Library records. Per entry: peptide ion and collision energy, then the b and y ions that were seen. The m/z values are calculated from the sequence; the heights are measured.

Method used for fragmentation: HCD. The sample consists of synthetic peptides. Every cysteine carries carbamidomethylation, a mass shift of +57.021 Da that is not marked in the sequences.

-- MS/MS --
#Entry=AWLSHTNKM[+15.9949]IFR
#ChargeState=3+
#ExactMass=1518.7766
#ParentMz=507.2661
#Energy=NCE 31
Product m/z  Rel. Int.    Annotation
--------------------------------------
175.119      100          y1
258.124      569          b2
322.187      70           y2
355.705      30           y5^2
371.208      20           b3
412.726      10           y6^2
435.271      100          y3
458.240      10           b4
463.250      50           y7^2
531.779      260          y8^2
575.295      500          y9^2
582.307      100          y4
631.837      999          y10^2
696.346      10           b6
710.402      20           y5
724.877      120          y11^2
824.445      70           y6
925.492      120          y7
938.484      10           b8
1062.551     10           y8

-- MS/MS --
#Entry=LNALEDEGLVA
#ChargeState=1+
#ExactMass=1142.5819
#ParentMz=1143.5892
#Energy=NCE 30
Product m/z  Rel. Int.    Annotation
--------------------------------------
189.123      40           y2
228.134      330          b2
299.171      999          b3
412.255      240          b4
541.298      160          b5
656.325      150          b6
785.368      90           b7
842.389      450          b8
955.473      190          b9
1054.542     40           b10

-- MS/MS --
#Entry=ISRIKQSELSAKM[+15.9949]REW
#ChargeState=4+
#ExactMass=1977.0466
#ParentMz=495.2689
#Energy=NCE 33
Product m/z  Rel. Int.    Annotation
--------------------------------------
200.139      42           b5^3
201.123      83           b2
205.097      333          y1
299.705      42           b5^2
357.224      104          b3
363.735      291          b6^2
383.189      104          y5^2
407.251      62           b7^2
418.708      83           y6^2
462.224      166          y7^2
470.309      62           b4
471.772      187          b8^2
490.241      125          y3
518.766      250          y8^2
528.314      146          b9^2
571.830      62           b10^2
583.287      125          y9^2
591.993      125          b15^3
607.349      104          b11^2
622.328      999          y15^3
626.803      312          y10^2
637.276      291          y4
690.832      104          y11^2
765.371      125          y5
836.408      83           y6
923.440      104          y7
942.537      42           b8

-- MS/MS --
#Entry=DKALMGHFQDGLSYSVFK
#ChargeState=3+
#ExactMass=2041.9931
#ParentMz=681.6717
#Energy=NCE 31
Product m/z  Rel. Int.    Annotation
--------------------------------------
147.113      300          y1
244.129      360          b2
294.181      679          y2
315.166      300          b3
377.189      120          b7^2
393.250      110          y3
428.250      120          b4
450.723      20           b8^2
480.282      210          y4
514.753      40           b9^2
559.291      50           b5
572.266      60           b10^2
600.777      90           b11^2
616.312      50           b6
643.345      280          y5
657.319      150          b12^2
700.835      70           b13^2
714.351      230          y12^2
730.377      370          y6
742.862      260          y13^2
753.371      170          b7
782.367      20           b14^2
808.382      430          y14^2
825.883      40           b15^2
843.461      50           y7
864.924      380          y15^2
900.440      999          b8
1015.509     320          y9
1143.568     230          y10
1200.547     20           b11
1290.636     240          y11
1484.717     20           y13

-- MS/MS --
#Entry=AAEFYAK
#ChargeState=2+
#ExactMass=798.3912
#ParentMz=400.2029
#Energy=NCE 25
Product m/z  Rel. Int.    Annotation
--------------------------------------
143.081      490          b2
147.113      130          y1
272.124      50           b3
364.684      50           y6^2
381.213      10           y3
528.282      380          y4
657.324      999          y5
728.361      480          y6